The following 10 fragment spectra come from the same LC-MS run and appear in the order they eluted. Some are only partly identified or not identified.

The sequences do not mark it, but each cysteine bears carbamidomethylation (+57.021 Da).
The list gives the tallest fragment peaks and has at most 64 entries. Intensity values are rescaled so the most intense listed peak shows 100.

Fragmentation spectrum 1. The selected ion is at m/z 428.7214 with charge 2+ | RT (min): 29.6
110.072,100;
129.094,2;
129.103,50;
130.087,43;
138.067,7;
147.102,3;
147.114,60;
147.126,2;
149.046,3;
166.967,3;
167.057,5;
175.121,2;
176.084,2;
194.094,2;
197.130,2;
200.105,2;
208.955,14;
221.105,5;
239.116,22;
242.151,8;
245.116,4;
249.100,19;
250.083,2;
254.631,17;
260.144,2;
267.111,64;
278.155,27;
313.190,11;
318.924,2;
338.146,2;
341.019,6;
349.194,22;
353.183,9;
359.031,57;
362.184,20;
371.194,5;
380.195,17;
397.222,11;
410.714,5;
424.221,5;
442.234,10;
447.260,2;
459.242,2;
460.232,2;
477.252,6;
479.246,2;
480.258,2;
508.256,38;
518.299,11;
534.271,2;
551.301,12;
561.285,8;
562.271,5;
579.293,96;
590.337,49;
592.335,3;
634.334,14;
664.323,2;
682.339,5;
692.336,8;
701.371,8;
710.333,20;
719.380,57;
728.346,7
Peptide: HELQAMK, 99%
Order not shown by the fragments: none
Peak identities:
110.072,100 <Imm-H>;
129.094,2 <none>;
129.103,50 <y1-H2O>;
130.087,43 <y1-NH3>;
138.067,7 <none>;
147.102,3 <none>;
147.114,60 <y1>;
147.126,2 <none>;
149.046,3 <none>;
166.967,3 <none>;
167.057,5 <none>;
175.121,2 <none>;
176.084,2 <none>;
194.094,2 <none>;
197.130,2 <none>;
200.105,2 <int. QA>;
208.955,14 <none>;
221.105,5 <none>;
239.116,22 <a2>;
242.151,8 <int. LQ>;
245.116,4 <none>;
249.100,19 <b2-H2O>;
250.083,2 <none>;
254.631,17 <b4 2+>;
260.144,2 <y2-H2O>;
267.111,64 <b2>;
278.155,27 <y2>;
313.190,11 <int. LQA>;
318.924,2 <none>;
338.146,2 <none>;
341.019,6 <none>;
349.194,22 <y3>;
353.183,9 <int. ELQ-H2O>;
359.031,57 <none>;
362.184,20 <b3-H2O>;
371.194,5 <int. ELQ>;
380.195,17 <b3>;
397.222,11 <none>;
410.714,5 <none>;
424.221,5 <none>;
442.234,10 <int. ELQA>;
447.260,2 <none>;
459.242,2 <y4-H2O>;
460.232,2 <none>;
477.252,6 <y4>;
479.246,2 <none>;
480.258,2 <a4>;
508.256,38 <b4>;
518.299,11 <none>;
534.271,2 <none>;
551.301,12 <a5>;
561.285,8 <b5-H2O>;
562.271,5 <b5-NH3>;
579.293,96 <b5>;
590.337,49 <y5>;
592.335,3 <none>;
634.334,14 <none>;
664.323,2 <none>;
682.339,5 <a6>;
692.336,8 <none>;
701.371,8 <y6-H2O>;
710.333,20 <b6>;
719.380,57 <y6>;
728.346,7 <none>

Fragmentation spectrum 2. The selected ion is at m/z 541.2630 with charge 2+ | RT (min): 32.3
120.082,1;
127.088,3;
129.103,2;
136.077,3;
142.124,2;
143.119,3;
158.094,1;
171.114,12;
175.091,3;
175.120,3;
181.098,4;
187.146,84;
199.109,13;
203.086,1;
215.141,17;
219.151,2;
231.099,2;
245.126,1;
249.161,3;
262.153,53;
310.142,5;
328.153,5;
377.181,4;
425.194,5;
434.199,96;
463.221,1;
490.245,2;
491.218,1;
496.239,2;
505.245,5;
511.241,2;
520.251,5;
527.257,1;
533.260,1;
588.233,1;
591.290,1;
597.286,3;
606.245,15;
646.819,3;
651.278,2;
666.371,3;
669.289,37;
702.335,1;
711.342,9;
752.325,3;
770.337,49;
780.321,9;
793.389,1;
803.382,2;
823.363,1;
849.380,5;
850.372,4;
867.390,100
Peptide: TLPTEYDSR, 99%
Order not shown by the fragments: T1-L2, E5-Y6
Peak identities:
120.082,1 <none>;
127.088,3 <none>;
129.103,2 <none>;
136.077,3 <Imm-Y>;
142.124,2 <none>;
143.119,3 <none>;
158.094,1 <y1-NH3>;
171.114,12 <int. PT-CO>;
175.091,3 <none>;
175.120,3 <y1>;
181.098,4 <int. PT-H2O>;
187.146,84 <a2>;
199.109,13 <int. PT>;
203.086,1 <none>;
215.141,17 <b2>;
219.151,2 <none>;
231.099,2 <int. TE>;
245.126,1 <y2-NH3>;
249.161,3 <none>;
262.153,53 <y2>;
310.142,5 <int. PTE-H2O>;
328.153,5 <int. PTE>;
377.181,4 <y3>;
425.194,5 <y7-H2O 2+>;
434.199,96 <y7 2+>;
463.221,1 <none>;
490.245,2 <none>;
491.218,1 <int. PTEY>;
496.239,2 <none>;
505.245,5 <none>;
511.241,2 <none>;
520.251,5 <none>;
527.257,1 <none>;
533.260,1 <none>;
588.233,1 <none>;
591.290,1 <none>;
597.286,3 <none>;
606.245,15 <int. PTEYD>;
646.819,3 <none>;
651.278,2 <y5-H2O>;
666.371,3 <none>;
669.289,37 <y5>;
702.335,1 <none>;
711.342,9 <none>;
752.325,3 <y6-H2O>;
770.337,49 <y6>;
780.321,9 <none>;
793.389,1 <none>;
803.382,2 <none>;
823.363,1 <none>;
849.380,5 <y7-H2O>;
850.372,4 <y7-NH3>;
867.390,100 <y7>

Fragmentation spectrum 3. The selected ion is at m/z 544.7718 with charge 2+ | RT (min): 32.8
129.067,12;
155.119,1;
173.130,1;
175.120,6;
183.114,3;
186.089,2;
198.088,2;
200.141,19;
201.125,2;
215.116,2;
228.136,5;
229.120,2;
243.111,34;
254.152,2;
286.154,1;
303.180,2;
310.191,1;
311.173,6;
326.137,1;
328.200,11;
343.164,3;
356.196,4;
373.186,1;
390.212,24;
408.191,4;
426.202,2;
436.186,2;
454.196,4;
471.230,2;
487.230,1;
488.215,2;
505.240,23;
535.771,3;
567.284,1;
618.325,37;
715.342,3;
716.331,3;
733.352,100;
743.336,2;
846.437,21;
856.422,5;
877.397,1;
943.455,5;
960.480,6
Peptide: GANIDLDSQR, 99%
Order not shown by the fragments: G1-A2
Peak identities:
129.067,12 <b2>;
155.119,1 <none>;
173.130,1 <none>;
175.120,6 <y1>;
183.114,3 <none>;
186.089,2 <int. AN>;
198.088,2 <none>;
200.141,19 <int. NI-CO>;
201.125,2 <int. ID-CO>;
215.116,2 <a3>;
228.136,5 <int. NI>;
229.120,2 <int. ID>;
243.111,34 <b3>;
254.152,2 <none>;
286.154,1 <y2-NH3>;
303.180,2 <y2>;
310.191,1 <none>;
311.173,6 <none>;
326.137,1 <none>;
328.200,11 <a4>;
343.164,3 <int. NID>;
356.196,4 <b4>;
373.186,1 <y3-NH3>;
390.212,24 <y3>;
408.191,4 <none>;
426.202,2 <none>;
436.186,2 <none>;
454.196,4 <b5-NH3>;
471.230,2 <none>;
487.230,1 <y4-H2O>;
488.215,2 <y4-NH3>;
505.240,23 <y4>;
535.771,3 <parent-H2O 2+>;
567.284,1 <b6-NH3>;
618.325,37 <y5>;
715.342,3 <y6-H2O>;
716.331,3 <y6-NH3>;
733.352,100 <y6>;
743.336,2 <none>;
846.437,21 <y7>;
856.422,5 <none>;
877.397,1 <none>;
943.455,5 <y8-NH3>;
960.480,6 <y8>

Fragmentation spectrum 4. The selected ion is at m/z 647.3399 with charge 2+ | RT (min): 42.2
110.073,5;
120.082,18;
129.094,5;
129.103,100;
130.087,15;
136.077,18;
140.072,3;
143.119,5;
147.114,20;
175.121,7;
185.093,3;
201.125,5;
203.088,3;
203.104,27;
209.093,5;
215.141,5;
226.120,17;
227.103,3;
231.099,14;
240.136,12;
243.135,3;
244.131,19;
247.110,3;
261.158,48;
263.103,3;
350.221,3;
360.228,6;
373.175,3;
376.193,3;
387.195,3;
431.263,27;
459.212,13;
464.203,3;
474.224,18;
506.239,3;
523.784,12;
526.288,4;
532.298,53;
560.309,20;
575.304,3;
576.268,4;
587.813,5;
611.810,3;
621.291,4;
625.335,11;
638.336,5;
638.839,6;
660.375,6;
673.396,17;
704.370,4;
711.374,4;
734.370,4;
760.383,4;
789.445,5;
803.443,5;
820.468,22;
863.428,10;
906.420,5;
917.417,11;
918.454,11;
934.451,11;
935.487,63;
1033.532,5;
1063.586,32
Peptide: TEKDFLEAVNK, 99%
Order not shown by the fragments: T1-E2
Peak identities:
110.073,5 <none>;
120.082,18 <Imm-F>;
129.094,5 <none>;
129.103,100 <y1-H2O>;
130.087,15 <y1-NH3>;
136.077,18 <none>;
140.072,3 <none>;
143.119,5 <none>;
147.114,20 <y1>;
175.121,7 <none>;
185.093,3 <none>;
201.125,5 <none>;
203.088,3 <none>;
203.104,27 <a2>;
209.093,5 <none>;
215.141,5 <int. LE-CO>;
226.120,17 <none>;
227.103,3 <none>;
231.099,14 <b2>;
240.136,12 <none>;
243.135,3 <int. LE>;
244.131,19 <y2-NH3>;
247.110,3 <none>;
261.158,48 <y2>;
263.103,3 <int. DF>;
350.221,3 <none>;
360.228,6 <y3>;
373.175,3 <int. EKD>;
376.193,3 <int. DFL>;
387.195,3 <none>;
431.263,27 <y4>;
459.212,13 <b8-NH3 2+>;
464.203,3 <none>;
474.224,18 <b4>;
506.239,3 <none>;
523.784,12 <y9-NH3 2+>;
526.288,4 <none>;
532.298,53 <y9 2+>;
560.309,20 <y5>;
575.304,3 <none>;
576.268,4 <none>;
587.813,5 <y10-H2O 2+>;
611.810,3 <none>;
621.291,4 <b5>;
625.335,11 <none>;
638.336,5 <parent-H2O 2+>;
638.839,6 <parent-NH3 2+>;
660.375,6 <none>;
673.396,17 <y6>;
704.370,4 <none>;
711.374,4 <none>;
734.370,4 <b6>;
760.383,4 <none>;
789.445,5 <none>;
803.443,5 <y7-NH3>;
820.468,22 <y7>;
863.428,10 <b7>;
906.420,5 <none>;
917.417,11 <b8-NH3>;
918.454,11 <y8-NH3>;
934.451,11 <b8>;
935.487,63 <y8>;
1033.532,5 <b9>;
1063.586,32 <y9>

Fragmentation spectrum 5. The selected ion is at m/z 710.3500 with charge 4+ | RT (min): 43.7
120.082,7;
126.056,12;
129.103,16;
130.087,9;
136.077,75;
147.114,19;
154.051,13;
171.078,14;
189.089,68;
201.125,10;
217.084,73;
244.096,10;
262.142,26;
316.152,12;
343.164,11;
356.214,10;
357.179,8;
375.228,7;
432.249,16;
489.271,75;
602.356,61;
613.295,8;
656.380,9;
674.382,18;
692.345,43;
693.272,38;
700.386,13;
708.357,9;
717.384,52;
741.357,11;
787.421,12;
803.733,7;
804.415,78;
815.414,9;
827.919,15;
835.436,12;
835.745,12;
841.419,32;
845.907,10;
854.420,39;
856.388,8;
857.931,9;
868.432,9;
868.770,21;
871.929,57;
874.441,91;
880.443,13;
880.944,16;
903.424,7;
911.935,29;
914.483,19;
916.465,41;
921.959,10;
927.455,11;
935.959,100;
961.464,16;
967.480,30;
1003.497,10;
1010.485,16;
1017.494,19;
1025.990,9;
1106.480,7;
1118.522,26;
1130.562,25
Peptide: DSRVKAMEVDERPTEQYSDIGGLDK, 99%
Order not shown by the fragments: D1-M7, E11-Q16
Peak identities:
120.082,7 <none>;
126.056,12 <none>;
129.103,16 <y1-H2O>;
130.087,9 <y1-NH3>;
136.077,75 <Imm-Y>;
147.114,19 <y1>;
154.051,13 <none>;
171.078,14 <none>;
189.089,68 <none>;
201.125,10 <none>;
217.084,73 <none>;
244.096,10 <none>;
262.142,26 <y2>;
316.152,12 <int. SDI>;
343.164,11 <int. DIGG>;
356.214,10 <none>;
357.179,8 <none>;
375.228,7 <y3>;
432.249,16 <y4>;
489.271,75 <y5>;
602.356,61 <y6>;
613.295,8 <none>;
656.380,9 <none>;
674.382,18 <none>;
692.345,43 <none>;
693.272,38 <none>;
700.386,13 <none>;
708.357,9 <none>;
717.384,52 <y7>;
741.357,11 <none>;
787.421,12 <none>;
803.733,7 <none>;
804.415,78 <y8>;
815.414,9 <none>;
827.919,15 <none>;
835.436,12 <none>;
835.745,12 <none>;
841.419,32 <none>;
845.907,10 <y15-NH3 2+>;
854.420,39 <y15 2+>;
856.388,8 <none>;
857.931,9 <none>;
868.432,9 <none>;
868.770,21 <none>;
871.929,57 <none>;
874.441,91 <none>;
880.443,13 <none>;
880.944,16 <none>;
903.424,7 <y16-NH3 2+>;
911.935,29 <y16 2+>;
914.483,19 <none>;
916.465,41 <none>;
921.959,10 <none>;
927.455,11 <b16-H2O 2+>;
935.959,100 <none>;
961.464,16 <y17 2+>;
967.480,30 <y9>;
1003.497,10 <none>;
1010.485,16 <none>;
1017.494,19 <none>;
1025.990,9 <y18 2+>;
1106.480,7 <none>;
1118.522,26 <y20-NH3 2+>;
1130.562,25 <none>

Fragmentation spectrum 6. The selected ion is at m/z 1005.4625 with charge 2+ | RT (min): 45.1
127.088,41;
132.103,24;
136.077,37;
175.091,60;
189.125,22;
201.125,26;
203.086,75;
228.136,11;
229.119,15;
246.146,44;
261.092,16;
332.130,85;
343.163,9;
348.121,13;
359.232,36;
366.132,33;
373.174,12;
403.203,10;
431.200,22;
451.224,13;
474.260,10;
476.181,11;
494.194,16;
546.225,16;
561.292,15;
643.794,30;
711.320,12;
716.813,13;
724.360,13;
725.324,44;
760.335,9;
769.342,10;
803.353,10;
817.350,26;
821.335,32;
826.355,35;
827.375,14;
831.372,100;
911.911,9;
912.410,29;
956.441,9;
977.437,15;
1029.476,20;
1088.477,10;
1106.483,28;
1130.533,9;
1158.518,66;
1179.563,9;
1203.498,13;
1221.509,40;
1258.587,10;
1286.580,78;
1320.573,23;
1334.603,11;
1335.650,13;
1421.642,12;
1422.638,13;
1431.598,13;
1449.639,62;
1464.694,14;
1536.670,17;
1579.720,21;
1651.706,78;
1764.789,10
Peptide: AMEVDERPTEQYSDIGGL, 99%
Order not shown by the fragments: A1-M2, E6-R7, P8-T9
Peak identities:
127.088,41 <none>;
132.103,24 <y1>;
136.077,37 <Imm-Y>;
175.091,60 <a2>;
189.125,22 <y2>;
201.125,26 <int. EV-CO>;
203.086,75 <b2>;
228.136,11 <y3-H2O>;
229.119,15 <int. EV>;
246.146,44 <y3>;
261.092,16 <int. ME>;
332.130,85 <b3>;
343.163,9 <int. DIGG>;
348.121,13 <int. YSD-H2O>;
359.232,36 <y4>;
366.132,33 <int. YSD>;
373.174,12 <int. SDIG>;
403.203,10 <a4>;
431.200,22 <b4>;
451.224,13 <none>;
474.260,10 <y5>;
476.181,11 <none>;
494.194,16 <int. QYSD>;
546.225,16 <b5>;
561.292,15 <y6>;
643.794,30 <b11 2+>;
711.320,12 <none>;
716.813,13 <b12-NH3 2+>;
724.360,13 <y7>;
725.324,44 <b12 2+>;
760.335,9 <b13-NH3 2+>;
769.342,10 <none>;
803.353,10 <none>;
817.350,26 <b14-H2O 2+>;
821.335,32 <none>;
826.355,35 <b14 2+>;
827.375,14 <none>;
831.372,100 <b7>;
911.911,9 <none>;
912.410,29 <none>;
956.441,9 <none>;
977.437,15 <none>;
1029.476,20 <b9>;
1088.477,10 <none>;
1106.483,28 <none>;
1130.533,9 <none>;
1158.518,66 <b10>;
1179.563,9 <y11>;
1203.498,13 <none>;
1221.509,40 <none>;
1258.587,10 <a11>;
1286.580,78 <b11>;
1320.573,23 <none>;
1334.603,11 <none>;
1335.650,13 <none>;
1421.642,12 <a12>;
1422.638,13 <a12 isotope>;
1431.598,13 <none>;
1449.639,62 <b12>;
1464.694,14 <y13>;
1536.670,17 <b13>;
1579.720,21 <none>;
1651.706,78 <b14>;
1764.789,10 <b15>

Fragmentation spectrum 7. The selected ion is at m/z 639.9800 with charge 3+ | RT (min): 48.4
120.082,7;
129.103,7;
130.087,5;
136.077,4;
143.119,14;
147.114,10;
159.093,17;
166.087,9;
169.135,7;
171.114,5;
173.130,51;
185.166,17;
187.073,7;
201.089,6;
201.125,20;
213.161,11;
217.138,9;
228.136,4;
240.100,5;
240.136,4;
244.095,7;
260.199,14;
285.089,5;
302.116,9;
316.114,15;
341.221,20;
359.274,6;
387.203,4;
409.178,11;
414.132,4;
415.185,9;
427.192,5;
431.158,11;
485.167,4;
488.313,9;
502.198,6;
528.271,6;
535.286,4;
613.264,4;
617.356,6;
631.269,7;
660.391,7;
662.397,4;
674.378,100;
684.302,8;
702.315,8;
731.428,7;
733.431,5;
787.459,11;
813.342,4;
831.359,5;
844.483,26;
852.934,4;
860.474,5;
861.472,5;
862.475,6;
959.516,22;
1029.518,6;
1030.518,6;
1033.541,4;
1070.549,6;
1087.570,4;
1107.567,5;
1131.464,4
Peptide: TVWDEAEQDGIGEEVLK, 99%
Order not shown by the fragments: T1-V2, D4-A6, E14-V15
Peak identities:
120.082,7 <none>;
129.103,7 <y1-H2O>;
130.087,5 <y1-NH3>;
136.077,4 <none>;
143.119,14 <int. GI-CO>;
147.114,10 <y1>;
159.093,17 <Imm-W>;
166.087,9 <none>;
169.135,7 <none>;
171.114,5 <int. GI>;
173.130,51 <a2>;
185.166,17 <int. VL-CO>;
187.073,7 <int. GE>;
201.089,6 <int. EA>;
201.125,20 <b2>;
213.161,11 <int. VL>;
217.138,9 <none>;
228.136,4 <int. GIG>;
240.100,5 <none>;
240.136,4 <none>;
244.095,7 <int. QD>;
260.199,14 <y2>;
285.089,5 <none>;
302.116,9 <int. WD>;
316.114,15 <int. DEA>;
341.221,20 <none>;
359.274,6 <none>;
387.203,4 <b3>;
409.178,11 <none>;
414.132,4 <none>;
415.185,9 <int. GEEV>;
427.192,5 <none>;
431.158,11 <int. WDE>;
485.167,4 <none>;
488.313,9 <y4>;
502.198,6 <int. WDEA>;
528.271,6 <none>;
535.286,4 <y10-H2O 2+>;
613.264,4 <b5-H2O>;
617.356,6 <y5>;
631.269,7 <none>;
660.391,7 <none>;
662.397,4 <none>;
674.378,100 <y6>;
684.302,8 <b6-H2O>;
702.315,8 <b6>;
731.428,7 <none>;
733.431,5 <none>;
787.459,11 <y7>;
813.342,4 <b7-H2O>;
831.359,5 <b7>;
844.483,26 <y8>;
852.934,4 <none>;
860.474,5 <none>;
861.472,5 <none>;
862.475,6 <none>;
959.516,22 <y9>;
1029.518,6 <none>;
1030.518,6 <none>;
1033.541,4 <none>;
1070.549,6 <y10-NH3>;
1087.570,4 <y10>;
1107.567,5 <none>;
1131.464,4 <b10>

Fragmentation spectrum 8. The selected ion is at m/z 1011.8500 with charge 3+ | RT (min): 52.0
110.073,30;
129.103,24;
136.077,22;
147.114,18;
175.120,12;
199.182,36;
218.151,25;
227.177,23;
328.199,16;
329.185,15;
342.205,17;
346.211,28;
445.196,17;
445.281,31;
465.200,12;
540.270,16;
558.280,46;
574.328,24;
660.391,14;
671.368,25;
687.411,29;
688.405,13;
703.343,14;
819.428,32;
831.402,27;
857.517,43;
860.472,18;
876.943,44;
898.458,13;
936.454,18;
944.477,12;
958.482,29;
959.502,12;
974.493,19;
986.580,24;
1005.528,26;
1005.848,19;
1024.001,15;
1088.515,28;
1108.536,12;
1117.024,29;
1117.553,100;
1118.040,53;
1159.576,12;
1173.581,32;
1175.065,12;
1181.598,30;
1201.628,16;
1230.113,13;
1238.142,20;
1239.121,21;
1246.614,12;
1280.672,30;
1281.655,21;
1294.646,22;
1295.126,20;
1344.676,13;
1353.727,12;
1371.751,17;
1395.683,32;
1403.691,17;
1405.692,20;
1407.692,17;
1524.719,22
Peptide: [+43.0058]-M[+15.9949]IALRRGATELTHEDYMEGILEVQAK, 90%
Order not shown by the fragments: M1-R6, G7-T12, Y16-M17, G19-I20
Peak identities:
110.073,30 <Imm-H>;
129.103,24 <y1-H2O>;
136.077,22 <Imm-Y>;
147.114,18 <y1>;
175.120,12 <none>;
199.182,36 <none>;
218.151,25 <y2>;
227.177,23 <none>;
328.199,16 <y3-H2O>;
329.185,15 <y3-NH3>;
342.205,17 <int. LEV>;
346.211,28 <y3>;
445.196,17 <none>;
445.281,31 <y4>;
465.200,12 <none>;
540.270,16 <none>;
558.280,46 <none>;
574.328,24 <y5>;
660.391,14 <none>;
671.368,25 <none>;
687.411,29 <y6>;
688.405,13 <none>;
703.343,14 <none>;
819.428,32 <none>;
831.402,27 <y14 2+>;
857.517,43 <y8>;
860.472,18 <none>;
876.943,44 <none>;
898.458,13 <none>;
936.454,18 <none>;
944.477,12 <none>;
958.482,29 <none>;
959.502,12 <none>;
974.493,19 <none>;
986.580,24 <y9>;
1005.528,26 <none>;
1005.848,19 <parent-H2O 3+>;
1024.001,15 <none>;
1088.515,28 <none>;
1108.536,12 <b19-H2O 2+>;
1117.024,29 <none>;
1117.553,100 <y20 2+>;
1118.040,53 <none>;
1159.576,12 <none>;
1173.581,32 <none>;
1175.065,12 <none>;
1181.598,30 <none>;
1201.628,16 <none>;
1230.113,13 <none>;
1238.142,20 <none>;
1239.121,21 <none>;
1246.614,12 <none>;
1280.672,30 <y11>;
1281.655,21 <none>;
1294.646,22 <none>;
1295.126,20 <b22 2+>;
1344.676,13 <b23 2+>;
1353.727,12 <none>;
1371.751,17 <none>;
1395.683,32 <y12>;
1403.691,17 <none>;
1405.692,20 <none>;
1407.692,17 <none>;
1524.719,22 <y13>

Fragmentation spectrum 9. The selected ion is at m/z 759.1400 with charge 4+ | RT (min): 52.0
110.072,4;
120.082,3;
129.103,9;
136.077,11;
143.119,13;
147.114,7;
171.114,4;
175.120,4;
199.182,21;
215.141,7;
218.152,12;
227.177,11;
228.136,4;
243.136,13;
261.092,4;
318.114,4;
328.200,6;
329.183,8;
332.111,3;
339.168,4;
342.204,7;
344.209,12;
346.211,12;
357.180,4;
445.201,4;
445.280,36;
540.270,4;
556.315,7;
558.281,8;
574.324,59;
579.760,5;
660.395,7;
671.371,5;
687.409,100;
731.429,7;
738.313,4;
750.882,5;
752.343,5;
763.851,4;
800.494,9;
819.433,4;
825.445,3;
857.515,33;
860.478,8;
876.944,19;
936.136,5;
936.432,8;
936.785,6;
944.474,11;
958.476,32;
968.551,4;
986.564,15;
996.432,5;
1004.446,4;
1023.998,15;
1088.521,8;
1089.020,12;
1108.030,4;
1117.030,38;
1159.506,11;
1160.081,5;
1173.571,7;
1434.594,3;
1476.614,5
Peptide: [+43.0058]-MIALRRGATELTHEDYM[+15.9949]EGILEVQAK, 70%; else [+43.0058]-M[+15.9949]IALRRGATELTHEDYMEGILEVQAK, 20%
Peak identities for the first candidate:
110.072,4 <Imm-H>;
120.082,3 <none>;
129.103,9 <y1-H2O>;
136.077,11 <Imm-Y>;
143.119,13 <int. GI-CO>;
147.114,7 <y1>;
171.114,4 <int. GI>;
175.120,4 <none>;
199.182,21 <int. IL-CO>;
215.141,7 <int. LT>;
218.152,12 <y2>;
227.177,11 <int. IL>;
228.136,4 <int. VQ>;
243.136,13 <int. EL>;
261.092,4 <none>;
318.114,4 <none>;
328.200,6 <y3-H2O>;
329.183,8 <y3-NH3>;
332.111,3 <none>;
339.168,4 <int. EVQ-H2O>;
342.204,7 <int. LEV>;
344.209,12 <y6 2+>;
346.211,12 <y3>;
357.180,4 <int. EVQ>;
445.201,4 <none>;
445.280,36 <y4>;
540.270,4 <none>;
556.315,7 <y5-H2O>;
558.281,8 <none>;
574.324,59 <y5>;
579.760,5 <none>;
660.395,7 <none>;
671.371,5 <none>;
687.409,100 <y6>;
731.429,7 <none>;
738.313,4 <none>;
750.882,5 <none>;
752.343,5 <none>;
763.851,4 <none>;
800.494,9 <y7>;
819.433,4 <none>;
825.445,3 <none>;
857.515,33 <y8>;
860.478,8 <none>;
876.944,19 <none>;
936.136,5 <none>;
936.432,8 <none>;
936.785,6 <none>;
944.474,11 <none>;
958.476,32 <none>;
968.551,4 <y9-H2O>;
986.564,15 <y9>;
996.432,5 <none>;
1004.446,4 <none>;
1023.998,15 <none>;
1088.521,8 <y19-NH3 2+>;
1089.020,12 <b18 2+>;
1108.030,4 <none>;
1117.030,38 <y20-NH3 2+>;
1159.506,11 <none>;
1160.081,5 <none>;
1173.571,7 <none>;
1434.594,3 <none>;
1476.614,5 <none>

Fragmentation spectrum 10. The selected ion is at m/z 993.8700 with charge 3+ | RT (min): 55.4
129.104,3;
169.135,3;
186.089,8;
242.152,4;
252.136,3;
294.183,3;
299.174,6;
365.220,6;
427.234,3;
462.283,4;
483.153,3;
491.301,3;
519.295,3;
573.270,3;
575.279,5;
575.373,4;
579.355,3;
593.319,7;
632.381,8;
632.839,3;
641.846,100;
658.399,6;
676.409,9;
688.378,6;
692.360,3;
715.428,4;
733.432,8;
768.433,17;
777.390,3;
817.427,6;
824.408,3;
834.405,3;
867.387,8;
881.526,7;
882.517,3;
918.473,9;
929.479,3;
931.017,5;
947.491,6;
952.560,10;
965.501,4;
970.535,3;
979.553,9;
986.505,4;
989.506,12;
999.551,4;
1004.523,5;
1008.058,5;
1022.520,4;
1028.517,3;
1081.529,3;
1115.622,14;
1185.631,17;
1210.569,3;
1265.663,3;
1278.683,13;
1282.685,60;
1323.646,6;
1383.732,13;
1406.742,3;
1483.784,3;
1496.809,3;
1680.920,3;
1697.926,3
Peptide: FSGTASTSLLGPPPGLLTPPVATELSQNAR, 90%
Order not shown by the fragments: F1-L10, P13-L16, P20-V21, L25-R30
Peak identities:
129.104,3 <none>;
169.135,3 <none>;
186.089,8 <int. NA>;
242.152,4 <none>;
252.136,3 <int. GPP>;
294.183,3 <int. PPV>;
299.174,6 <none>;
365.220,6 <int. LGPP>;
427.234,3 <none>;
462.283,4 <none>;
483.153,3 <none>;
491.301,3 <none>;
519.295,3 <none>;
573.270,3 <none>;
575.279,5 <none>;
575.373,4 <none>;
579.355,3 <int. PPGLLT>;
593.319,7 <y11 2+>;
632.381,8 <none>;
632.839,3 <y12-H2O 2+>;
641.846,100 <y12 2+>;
658.399,6 <none>;
676.409,9 <none>;
688.378,6 <y6>;
692.360,3 <y13 2+>;
715.428,4 <none>;
733.432,8 <none>;
768.433,17 <none>;
777.390,3 <none>;
817.427,6 <y7>;
824.408,3 <none>;
834.405,3 <b9-H2O>;
867.387,8 <none>;
881.526,7 <none>;
882.517,3 <none>;
918.473,9 <y8>;
929.479,3 <none>;
931.017,5 <y18 2+>;
947.491,6 <b10-H2O>;
952.560,10 <none>;
965.501,4 <b10>;
970.535,3 <y19-H2O 2+>;
979.553,9 <y19 2+>;
986.505,4 <none>;
989.506,12 <y9>;
999.551,4 <y20-NH3 2+>;
1004.523,5 <b11-H2O>;
1008.058,5 <y20 2+>;
1022.520,4 <b11>;
1028.517,3 <none>;
1081.529,3 <none>;
1115.622,14 <none>;
1185.631,17 <y11>;
1210.569,3 <none>;
1265.663,3 <y12-NH3>;
1278.683,13 <none>;
1282.685,60 <y12>;
1323.646,6 <none>;
1383.732,13 <y13>;
1406.742,3 <none>;
1483.784,3 <b16>;
1496.809,3 <y14>;
1680.920,3 <none>;
1697.926,3 <b18>

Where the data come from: The specimen is from Homo sapiens. These are HCD spectra.